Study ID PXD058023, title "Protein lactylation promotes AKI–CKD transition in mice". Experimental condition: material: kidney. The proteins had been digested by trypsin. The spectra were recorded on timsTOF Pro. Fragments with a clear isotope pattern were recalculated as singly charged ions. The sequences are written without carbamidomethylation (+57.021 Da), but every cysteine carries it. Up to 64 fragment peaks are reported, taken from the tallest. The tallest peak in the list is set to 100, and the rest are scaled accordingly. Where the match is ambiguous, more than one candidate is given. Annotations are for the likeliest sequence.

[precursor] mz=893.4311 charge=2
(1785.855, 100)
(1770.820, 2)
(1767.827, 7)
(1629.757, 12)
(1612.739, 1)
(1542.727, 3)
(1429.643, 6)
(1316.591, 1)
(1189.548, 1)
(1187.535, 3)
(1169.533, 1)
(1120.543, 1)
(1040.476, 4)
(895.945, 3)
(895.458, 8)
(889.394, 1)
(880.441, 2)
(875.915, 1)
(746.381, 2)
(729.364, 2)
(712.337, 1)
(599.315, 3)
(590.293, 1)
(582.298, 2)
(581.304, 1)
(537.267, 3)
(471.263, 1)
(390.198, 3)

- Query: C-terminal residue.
  K, lysine.

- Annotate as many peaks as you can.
  390.198 y3 +NEK, 537.267 y4 +F, 880.441 y6 +K(+86.04)E, 1040.476 y7 +C, 1187.535 y8 +F, 1429.643 y10 +NQ, 1542.727 y11 +I, 1629.757 y12 +S, 599.315 b6, 746.381 b7 +F, 1120.543 b9 +CK(+86.04), 1169.533 y8-H2O, 1612.739 y12-NH3, 581.304 b6-H2O, 889.394 b8-NH3, 1785.855 prec

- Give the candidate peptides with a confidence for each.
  {"GVSINQFCK(+86.04)EFNEK": "90%"}

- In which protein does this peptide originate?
  Large ribosomal subunit protein uL11m (Mrpl11, Q9CQF0), residues 43 to 56.

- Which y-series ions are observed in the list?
  y3, y4, y6, y7, y8, y10, y11 and y12.